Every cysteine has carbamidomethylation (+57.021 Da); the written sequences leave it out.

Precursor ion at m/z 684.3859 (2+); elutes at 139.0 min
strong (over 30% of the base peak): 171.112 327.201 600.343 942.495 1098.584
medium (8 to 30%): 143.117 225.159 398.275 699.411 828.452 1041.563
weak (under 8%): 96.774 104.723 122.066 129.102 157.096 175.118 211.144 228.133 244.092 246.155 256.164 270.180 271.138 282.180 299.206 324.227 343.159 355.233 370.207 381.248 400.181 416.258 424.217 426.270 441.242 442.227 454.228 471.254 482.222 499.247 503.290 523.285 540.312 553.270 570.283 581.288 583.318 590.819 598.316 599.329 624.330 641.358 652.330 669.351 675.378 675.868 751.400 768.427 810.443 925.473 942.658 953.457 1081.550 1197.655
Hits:
  VAVGVNEVPSGLAR (confidence 0.99)
Molecular formula: C59H102N18O19
Precursor error: +0.3 ppm
Cleavages seen: 11 of 13
Neutral mass: 1366.757 Da
Assigned peaks: {"y1+": 175.12, "y2+": 246.16, "y4+": 416.26, "y5+": 503.29, "y6+": 600.34, "y7+": 699.41, "y8+": 828.45, "y9+": 942.50, "y10+": 1041.56, "y11+": 1098.58, "y12+": 1197.66, "y12++": 599.33, "b2+": 171.11, "b3+": 270.18, "b4+": 327.20, "b5+": 426.27, "b6+": 540.31, "b7+": 669.35, "b8+": 768.43, "y6-NH3+": 583.32, "y8-H2O+": 810.44, "y9-NH3+": 925.47, "y11-NH3+": 1081.55, "y12-NH3++": 590.82, "b6-NH3+": 523.29, "b7-NH3+": 652.33, "b8-NH3+": 751.40, "a2+": 143.12, "a4+": 299.21, "a5+": 398.28, "a7+": 641.36, "p-H2O++": 675.38, "p-NH3++": 675.87, "int. VG-CO": 129.10, "int. VG": 157.10, "int. AVG": 228.13, "int. NE": 244.09, "int. VGV": 256.16, "int. GVN": 271.14, "int. VNE": 343.16, "int. VGVN": 370.21, "int. GVNE": 400.18, "int. VNEV": 442.23}

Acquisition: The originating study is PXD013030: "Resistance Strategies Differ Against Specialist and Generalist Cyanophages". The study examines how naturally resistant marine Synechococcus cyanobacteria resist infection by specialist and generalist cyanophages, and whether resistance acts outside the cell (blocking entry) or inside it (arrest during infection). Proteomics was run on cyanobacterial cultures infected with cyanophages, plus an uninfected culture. The sample: organism: Synechococcus; treatment: cyanophage infection. The digesting enzyme was trypsin. How were the spectra acquired? On Q Exactive, using HCD.